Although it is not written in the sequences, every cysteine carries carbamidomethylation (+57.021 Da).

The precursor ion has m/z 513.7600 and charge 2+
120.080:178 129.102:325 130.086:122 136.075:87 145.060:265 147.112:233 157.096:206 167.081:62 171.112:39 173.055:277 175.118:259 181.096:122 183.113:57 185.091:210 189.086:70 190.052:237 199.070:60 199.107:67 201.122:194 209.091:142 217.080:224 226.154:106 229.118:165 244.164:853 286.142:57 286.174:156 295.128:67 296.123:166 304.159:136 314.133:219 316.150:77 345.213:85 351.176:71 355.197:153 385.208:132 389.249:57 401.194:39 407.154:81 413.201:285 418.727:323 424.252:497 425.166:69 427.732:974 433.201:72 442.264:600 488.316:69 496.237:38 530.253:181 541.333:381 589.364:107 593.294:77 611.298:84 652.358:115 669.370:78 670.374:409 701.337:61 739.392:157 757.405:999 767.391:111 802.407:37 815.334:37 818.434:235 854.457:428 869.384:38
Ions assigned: 757.405 (y7), 427.732 (y8 2+), 244.164 (y2), 442.264 (y4), 424.252 (y4-H2O), 854.457 (y8), 670.374 (y6), 541.333 (y5), 129.102 (y1-H2O), 418.727 (y8-H2O 2+), 413.201 (internal PSEV), 173.055 (b1), 145.060 (a1), 147.112 (y1), 217.080 (internal SE), 314.133 (internal PSE), 185.091 (internal PS), 157.096 (internal PS-CO), 201.122 (internal EV-CO), 296.123 (internal PSE-H2O), 229.118 (internal EV), 739.392 (y7-H2O), 130.086 (y1-NH3), 181.096 (internal PT-H2O), 652.358 (y6-H2O), 226.154 (y2-H2O), 345.213 (y3), 611.298 (internal PSEVPT), 316.150 (internal SEV), 189.086 (internal SE-CO), 199.107 (internal PT), 167.081 (internal PS-H2O), 199.070 (internal SE-H2O), 171.112 (internal PT-CO)
Possible identities:
- [Carbamyl]-EPSEVPTPK: highly likely
Mods: carbamylation on the N-terminus
Error: +2.4 ppm
Bond coverage: 8 of 8
Species: Homo sapiens
Precursor neutral mass: 1025.505 Da
Residues whose order the peaks leave open: none

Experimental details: Taxonomy: Homo sapiens. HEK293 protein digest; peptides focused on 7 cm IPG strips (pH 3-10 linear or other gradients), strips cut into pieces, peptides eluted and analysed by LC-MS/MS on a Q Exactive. Sample conditions: run type: fraction series; strain: HEK293; material: cells; dose: 1 mg peptide; fraction: 01. Protease: trypsin. Fragmentation: HCD.